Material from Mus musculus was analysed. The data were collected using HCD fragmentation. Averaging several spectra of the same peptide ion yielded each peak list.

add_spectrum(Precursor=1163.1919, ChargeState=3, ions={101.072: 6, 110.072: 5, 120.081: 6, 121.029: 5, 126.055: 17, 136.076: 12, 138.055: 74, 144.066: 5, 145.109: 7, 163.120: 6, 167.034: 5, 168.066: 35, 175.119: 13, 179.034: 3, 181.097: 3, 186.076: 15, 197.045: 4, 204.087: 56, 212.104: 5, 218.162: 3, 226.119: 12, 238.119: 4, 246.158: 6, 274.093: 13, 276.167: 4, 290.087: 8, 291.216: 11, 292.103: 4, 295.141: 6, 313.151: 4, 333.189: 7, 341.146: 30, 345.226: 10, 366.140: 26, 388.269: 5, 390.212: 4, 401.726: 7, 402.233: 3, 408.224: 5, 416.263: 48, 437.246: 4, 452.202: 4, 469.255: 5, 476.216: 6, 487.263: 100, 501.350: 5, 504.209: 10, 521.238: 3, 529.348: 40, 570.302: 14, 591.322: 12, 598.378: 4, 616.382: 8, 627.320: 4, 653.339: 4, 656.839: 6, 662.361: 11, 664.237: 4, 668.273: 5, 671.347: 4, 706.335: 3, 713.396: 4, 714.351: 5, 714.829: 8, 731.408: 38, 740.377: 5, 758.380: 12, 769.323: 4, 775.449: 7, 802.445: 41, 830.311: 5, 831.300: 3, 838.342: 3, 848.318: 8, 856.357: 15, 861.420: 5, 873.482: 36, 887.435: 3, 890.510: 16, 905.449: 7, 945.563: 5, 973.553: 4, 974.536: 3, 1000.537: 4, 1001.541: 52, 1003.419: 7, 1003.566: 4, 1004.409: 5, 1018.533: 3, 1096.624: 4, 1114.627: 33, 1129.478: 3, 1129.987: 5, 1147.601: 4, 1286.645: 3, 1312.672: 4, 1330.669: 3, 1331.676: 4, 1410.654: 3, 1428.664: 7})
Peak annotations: 175.119: y1; 276.167: y2; 333.189: y3; 390.212: y4; 487.263: y5; 668.273: y6; 769.323: y7; 856.357: y8; 1003.419: y9; 1428.664: y14; 714.829: y14^2; 246.158: b1; 345.226: b2; 416.263: b3; 529.348: b4; 616.382: b5; 731.408: b6; 802.445: b7; 873.482: b8; 1001.541: b9; 1114.627: b10; 469.255: y5-H2O; 570.302: y6-H3PO4; 671.347: y7-H3PO4; 758.380: y8-H3PO4; 838.342: y8-H2O; 905.449: y9-H3PO4; 1018.533: y10-H3PO4; 1330.669: y14-H3PO4; 1410.654: y14-H2O; 713.396: b6-H2O; 1096.624: b10-H2O; 218.162: a1; 388.269: a3; 501.350: a4; 973.553: a9; 212.104: internal PGG; 226.119: internal PQ; 313.151: internal PGGT; 341.146: internal PQD; 504.209: internal PQDY; 664.237: internal PQDYC(cam); 101.072: imm(Q); 120.081: imm(F); 136.076: imm(Y); 145.109: intact tag; 1004.409: y9+i; 1331.676: y14-H3PO4+i
Peptide candidates:
1. (itraq4)-TVAISDAAQLPQDYC(cam)TT(ph)PGGTLFSTT(ph)PGGTR	0.60
2. (itraq4)-TVAISDAAQLPQDY(ph)C(cam)TTPGGTLFSTT(ph)PGGTR	0.20
3. (itraq4)-TVAISDAAQLPQDYC(cam)T(ph)TPGGTLFSTT(ph)PGGTR	0.15
Too few site-determining ions to place the modification firmly.
From protein: Eukaryotic translation initiation factor 4E-binding protein 2 (Eif4ebp2, P70445)